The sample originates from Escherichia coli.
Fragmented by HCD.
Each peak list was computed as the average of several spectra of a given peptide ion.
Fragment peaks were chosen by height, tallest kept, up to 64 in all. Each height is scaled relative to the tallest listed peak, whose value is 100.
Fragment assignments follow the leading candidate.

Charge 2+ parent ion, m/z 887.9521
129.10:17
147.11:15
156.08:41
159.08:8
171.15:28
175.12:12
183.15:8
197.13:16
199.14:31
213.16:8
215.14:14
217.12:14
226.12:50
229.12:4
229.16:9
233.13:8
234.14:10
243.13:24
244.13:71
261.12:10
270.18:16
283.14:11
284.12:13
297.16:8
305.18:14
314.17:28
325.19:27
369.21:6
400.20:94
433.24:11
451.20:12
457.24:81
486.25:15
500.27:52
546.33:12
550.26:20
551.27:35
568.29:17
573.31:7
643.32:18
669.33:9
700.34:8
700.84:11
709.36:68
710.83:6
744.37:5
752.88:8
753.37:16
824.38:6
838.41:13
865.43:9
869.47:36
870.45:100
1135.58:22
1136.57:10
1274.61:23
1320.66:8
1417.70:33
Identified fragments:
y1 +K 147.11
y2 +S 234.14
y3 +A 305.18
y4 +Q 433.24
y5 +I 546.33
y10 1135.58
y10(2+) 568.29
y14(2+) 753.37
y16(2+) +VA 838.41
b2 +VV 199.14
b3 +A 270.18
y1-H2O 129.10
y2-NH3 217.12
y13-H2O(2+) 700.84
y14-H2O(2+) 744.37
a2 171.15
y10 13C 1136.57
Candidate sequences:
#1 VVASPGQ[+0.9840]GQQFEIQASK (confidence 70%)
#2 VVASPGQGQ[+0.9840]QFEIQASK (confidence 15%)
#3 VVASPGQGQQ[+0.9840]FEIQASK (confidence 15%)
These differ only in where the modification sits.
Protein: Asparagine--tRNA ligase (asnS, P0A8M0); Location: 80-96; Protein's organism: Escherichia coli